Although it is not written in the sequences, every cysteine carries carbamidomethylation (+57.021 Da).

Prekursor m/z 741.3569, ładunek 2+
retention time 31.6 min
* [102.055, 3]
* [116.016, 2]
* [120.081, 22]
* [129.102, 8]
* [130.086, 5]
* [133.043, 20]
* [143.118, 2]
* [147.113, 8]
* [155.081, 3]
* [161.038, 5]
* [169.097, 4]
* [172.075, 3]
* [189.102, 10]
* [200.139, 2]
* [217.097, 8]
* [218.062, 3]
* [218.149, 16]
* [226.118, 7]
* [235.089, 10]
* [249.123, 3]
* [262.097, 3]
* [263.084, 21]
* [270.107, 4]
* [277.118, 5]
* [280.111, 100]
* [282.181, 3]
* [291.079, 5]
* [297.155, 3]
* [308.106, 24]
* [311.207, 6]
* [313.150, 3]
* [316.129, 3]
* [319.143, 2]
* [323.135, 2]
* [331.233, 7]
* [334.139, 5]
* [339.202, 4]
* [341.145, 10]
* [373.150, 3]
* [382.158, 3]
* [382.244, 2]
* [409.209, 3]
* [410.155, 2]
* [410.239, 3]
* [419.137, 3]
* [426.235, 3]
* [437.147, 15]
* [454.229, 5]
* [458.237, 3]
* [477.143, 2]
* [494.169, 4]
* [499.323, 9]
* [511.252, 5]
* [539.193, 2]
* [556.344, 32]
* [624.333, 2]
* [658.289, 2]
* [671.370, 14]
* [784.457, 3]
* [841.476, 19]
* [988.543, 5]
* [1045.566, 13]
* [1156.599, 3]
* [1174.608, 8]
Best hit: CFEGFGIDGPAIAK (prob. 0.99)
Modifications: only the fixed ones
Calculated mass: 1480.7021 Da
Precursor mass error: -1.9 ppm
Share of listed intensity explained: 75%
Backbone bonds with an ion: 11 of 13
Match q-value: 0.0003
From protein: Complement factor H (CFH, P08603)
Position in protein: 959-972
Taxon: Homo sapiens
Residues the ladder does not order: C1-F2, P10-A11
Peak labels: 147.113 (y1), 218.149 (y2), 331.233 (y3), 499.323 (y5), 556.344 (y6), 671.370 (y7), 784.457 (y8), 841.476 (y9), 988.543 (y10), 1045.566 (y11), 1174.608 (y12), 308.106 (b2), 437.147 (b3), 494.169 (b4), 129.102 (y1-H2O), 130.086 (y1-NH3), 200.139 (y2-H2O), 1156.599 (y12-H2O), 419.137 (b3-H2O), 133.043 (a1), 280.111 (a2), 155.081 (internal GP), 169.097 (internal PA), 226.118 (internal GPA), 249.123 (internal FE-CO), 270.107 (internal DGP), 277.118 (internal FE), 282.181 (internal PAI), 316.129 (internal FEG-H2O), 334.139 (internal FEG), 339.202 (internal GPAI), 341.145 (internal DGPA), 102.055 (imm(E)), 120.081 (imm(F))

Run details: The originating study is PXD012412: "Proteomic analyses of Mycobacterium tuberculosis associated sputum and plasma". The study's record names Mycobacterium tuberculosis and Homo sapiens. Experimental condition: material: blood plasma; extract: FASP tryptic digest. The digestion used trypsin. The instrument in this experiment was Q Exactive; ions were fragmented by HCD.